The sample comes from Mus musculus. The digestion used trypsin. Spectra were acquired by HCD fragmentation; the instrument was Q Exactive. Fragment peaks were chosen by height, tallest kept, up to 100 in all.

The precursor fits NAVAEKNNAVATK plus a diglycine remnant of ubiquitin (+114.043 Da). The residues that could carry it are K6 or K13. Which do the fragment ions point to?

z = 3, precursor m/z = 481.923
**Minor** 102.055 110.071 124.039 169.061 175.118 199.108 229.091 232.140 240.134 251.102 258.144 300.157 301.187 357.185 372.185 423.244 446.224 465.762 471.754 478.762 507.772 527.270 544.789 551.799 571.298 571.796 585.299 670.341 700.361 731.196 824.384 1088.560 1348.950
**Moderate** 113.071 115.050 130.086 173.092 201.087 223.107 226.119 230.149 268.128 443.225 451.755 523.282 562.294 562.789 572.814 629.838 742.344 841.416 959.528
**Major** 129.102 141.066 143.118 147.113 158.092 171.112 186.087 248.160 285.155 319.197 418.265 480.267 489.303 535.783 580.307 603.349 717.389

K6, not K13, is consistent with y2 at 248.160, y3 at 319.197 and y4 at 418.265. The site of modification is K6; the peptide is NAVAEK(+114.04)NNAVATK.

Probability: 99%
Peak annotations: 147.113 (y1) | 248.160 (y2) | 319.197 (y3) | 418.265 (y4) | 489.303 (y5) | 603.349 (y6) | 717.389 (y7) | 959.528 (y8) | 480.267 (y8(2+)) | 1088.560 (y9) | 544.789 (y9(2+)) | 580.307 (y10(2+)) | 629.838 (y11(2+)) | 186.087 (b2) | 285.155 (b3) | 841.416 (b7) | 129.102 (y1-H2O) | 130.086 (y1-NH3) | 230.149 (y2-H2O) | 301.187 (y3-H2O) | 700.361 (y7-NH3) | 471.754 (y8-NH3(2+)) | 535.783 (y9-H2O(2+)) | 571.298 (y10-H2O(2+)) | 571.796 (y10-NH3(2+)) | 169.061 (b2-NH3) | 268.128 (b3-NH3) | 824.384 (b7-NH3) | 158.092 (a2) | 143.118 (internal AV-CO) | 171.112 (internal AV) | 173.092 (internal AT) | 201.087 (internal AE) | 229.091 (internal NN) | 300.157 (internal VAE) | 357.185 (internal K(+114.04)N) | 372.185 (internal EK(+114.04)) | 443.225 (internal AEK(+114.04)) | 102.055 (imm. E)